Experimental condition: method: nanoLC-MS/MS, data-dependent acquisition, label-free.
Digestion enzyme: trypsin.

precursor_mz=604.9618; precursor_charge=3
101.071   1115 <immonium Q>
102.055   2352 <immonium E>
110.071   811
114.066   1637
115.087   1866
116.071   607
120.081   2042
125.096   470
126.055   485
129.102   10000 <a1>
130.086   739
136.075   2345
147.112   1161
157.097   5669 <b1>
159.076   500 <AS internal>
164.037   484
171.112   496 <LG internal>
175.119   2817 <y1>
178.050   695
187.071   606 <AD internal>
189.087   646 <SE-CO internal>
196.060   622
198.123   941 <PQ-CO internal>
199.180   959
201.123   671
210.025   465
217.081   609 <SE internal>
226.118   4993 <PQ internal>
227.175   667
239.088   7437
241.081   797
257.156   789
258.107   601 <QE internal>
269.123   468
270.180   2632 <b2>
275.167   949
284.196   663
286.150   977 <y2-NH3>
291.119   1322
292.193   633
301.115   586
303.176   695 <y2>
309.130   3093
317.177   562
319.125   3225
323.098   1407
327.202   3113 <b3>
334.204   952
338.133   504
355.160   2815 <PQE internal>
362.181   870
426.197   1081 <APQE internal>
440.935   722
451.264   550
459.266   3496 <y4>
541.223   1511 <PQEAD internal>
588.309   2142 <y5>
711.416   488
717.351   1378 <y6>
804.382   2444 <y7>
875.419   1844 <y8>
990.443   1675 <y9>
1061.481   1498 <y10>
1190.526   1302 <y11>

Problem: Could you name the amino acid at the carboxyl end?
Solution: Arginine (R).

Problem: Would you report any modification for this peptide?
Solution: Yes, record carbamylation on the N-terminus.

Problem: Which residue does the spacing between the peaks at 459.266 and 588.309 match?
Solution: The gap equals 129.043 and corresponds to glutamate (E), which has a residue mass of 129.043.

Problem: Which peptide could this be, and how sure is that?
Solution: [Carbamyl]-LLGAPQEADASEEGVQR [good, 85%]

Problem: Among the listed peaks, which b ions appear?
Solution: b1, b2 and b3.

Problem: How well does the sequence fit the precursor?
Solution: With a calculated m/z of 604.9623, the error comes to -0.8 ppm.

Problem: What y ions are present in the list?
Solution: y1, y2, y4, y5, y6, y7, y8, y9, y10 and y11.